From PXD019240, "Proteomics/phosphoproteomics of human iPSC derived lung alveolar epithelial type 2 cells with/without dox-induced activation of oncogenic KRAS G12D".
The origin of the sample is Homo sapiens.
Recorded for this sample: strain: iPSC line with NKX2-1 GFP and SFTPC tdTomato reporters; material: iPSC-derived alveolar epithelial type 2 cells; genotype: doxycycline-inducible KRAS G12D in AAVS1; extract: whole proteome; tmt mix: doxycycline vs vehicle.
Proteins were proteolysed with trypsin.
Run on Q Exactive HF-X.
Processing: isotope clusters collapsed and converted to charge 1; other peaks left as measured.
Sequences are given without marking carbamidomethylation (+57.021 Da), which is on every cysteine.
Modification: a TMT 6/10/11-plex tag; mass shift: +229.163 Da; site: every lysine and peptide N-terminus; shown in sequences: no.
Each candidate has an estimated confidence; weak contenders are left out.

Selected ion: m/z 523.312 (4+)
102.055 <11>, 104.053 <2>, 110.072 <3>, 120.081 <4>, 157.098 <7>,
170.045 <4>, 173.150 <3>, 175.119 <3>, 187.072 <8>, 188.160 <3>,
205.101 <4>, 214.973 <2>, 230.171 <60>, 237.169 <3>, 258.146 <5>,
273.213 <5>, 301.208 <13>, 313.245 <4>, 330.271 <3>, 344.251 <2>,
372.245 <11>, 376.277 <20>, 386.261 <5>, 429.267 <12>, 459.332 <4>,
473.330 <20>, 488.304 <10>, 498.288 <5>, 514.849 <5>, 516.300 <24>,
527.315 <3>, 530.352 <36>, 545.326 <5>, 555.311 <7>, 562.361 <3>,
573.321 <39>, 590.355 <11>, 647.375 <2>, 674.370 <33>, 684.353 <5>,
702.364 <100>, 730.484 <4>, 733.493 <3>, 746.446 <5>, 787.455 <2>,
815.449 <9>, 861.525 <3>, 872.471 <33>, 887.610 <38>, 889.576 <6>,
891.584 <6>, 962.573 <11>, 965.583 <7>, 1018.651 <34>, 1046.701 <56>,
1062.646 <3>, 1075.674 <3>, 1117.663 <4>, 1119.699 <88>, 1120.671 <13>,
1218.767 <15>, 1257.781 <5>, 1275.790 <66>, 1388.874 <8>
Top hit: AAGSGELGVTMKGPK, 99%
Formula: C83[13C]12H163N20[15N]3O26S
Calculated mass: 2089.2174 Da
Matched intensity: 81%
Source protein: Filamin-B (FLNB, O75369)
Residues: 481-495
Precursor neutral mass: 2089.219 Da
Stretches of unproven order: none
Matched peaks:
102.055 <11> [imm(E)], 104.053 <2> [imm(M)], 110.072 <3> [none], 120.081 <4> [none], 157.098 <7> [internal GV],
170.045 <4> [none], 173.150 <3> [none], 175.119 <3> [none], 187.072 <8> [internal GE], 188.160 <3> [none],
205.101 <4> [none], 214.973 <2> [none], 230.171 <60> [whole tag], 237.169 <3> [y2²⁺], 258.146 <5> [internal GVT],
273.213 <5> [a1], 301.208 <13> [b1], 313.245 <4> [none], 330.271 <3> [none], 344.251 <2> [a2],
372.245 <11> [b2], 376.277 <20> [y1], 386.261 <5> [none], 429.267 <12> [b3], 459.332 <4> [none],
473.330 <20> [y2], 488.304 <10> [a4], 498.288 <5> [b4-H2O], 514.849 <5> [none], 516.300 <24> [b4],
527.315 <3> [none], 530.352 <36> [y3], 545.326 <5> [a5], 555.311 <7> [b5-H2O], 562.361 <3> [none],
573.321 <39> [b5], 590.355 <11> [internal TMK], 647.375 <2> [internal TMKG], 674.370 <33> [a6], 684.353 <5> [b6-H2O],
702.364 <100> [b6], 730.484 <4> [none], 733.493 <3> [none], 746.446 <5> [none], 787.455 <2> [a7],
815.449 <9> [b7], 861.525 <3> [none], 872.471 <33> [b8], 887.610 <38> [y4], 889.576 <6> [none],
891.584 <6> [none], 962.573 <11> [none], 965.583 <7> [none], 1018.651 <34> [y5], 1046.701 <56> [none],
1062.646 <3> [none], 1075.674 <3> [none], 1117.663 <4> [none], 1119.699 <88> [y6], 1120.671 <13> [none],
1218.767 <15> [y7], 1257.781 <5> [y8-H2O], 1275.790 <66> [y8], 1388.874 <8> [y9]